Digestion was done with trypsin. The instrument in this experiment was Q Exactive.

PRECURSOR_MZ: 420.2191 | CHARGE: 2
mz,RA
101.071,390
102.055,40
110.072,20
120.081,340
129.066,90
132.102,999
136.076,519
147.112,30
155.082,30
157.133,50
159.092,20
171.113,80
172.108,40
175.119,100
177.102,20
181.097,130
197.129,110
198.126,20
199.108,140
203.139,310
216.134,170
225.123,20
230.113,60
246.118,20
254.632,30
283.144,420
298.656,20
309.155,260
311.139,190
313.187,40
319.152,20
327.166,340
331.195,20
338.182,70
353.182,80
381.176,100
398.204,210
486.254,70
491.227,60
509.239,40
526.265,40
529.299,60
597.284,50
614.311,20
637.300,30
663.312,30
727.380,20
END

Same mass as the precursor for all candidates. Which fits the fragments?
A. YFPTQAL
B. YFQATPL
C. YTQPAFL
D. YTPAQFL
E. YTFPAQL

Answer: A, YFPTQAL.

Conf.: probable
Fragment annotation:
101.071 → immonium Q
120.081 → immonium F
132.102 → y1
136.076 → immonium Y
171.113 → int PT-CO
181.097 → int PT-H2O
199.108 → int PT
203.139 → y2
230.113 → int TQ
283.144 → a2
309.155 → int PTQ-H2O
311.139 → b2
313.187 → y3-H2O
327.166 → int PTQ
331.195 → y3
398.204 → int PTQA
491.227 → b4-H2O
509.239 → b4
529.299 → y5
637.300 → b5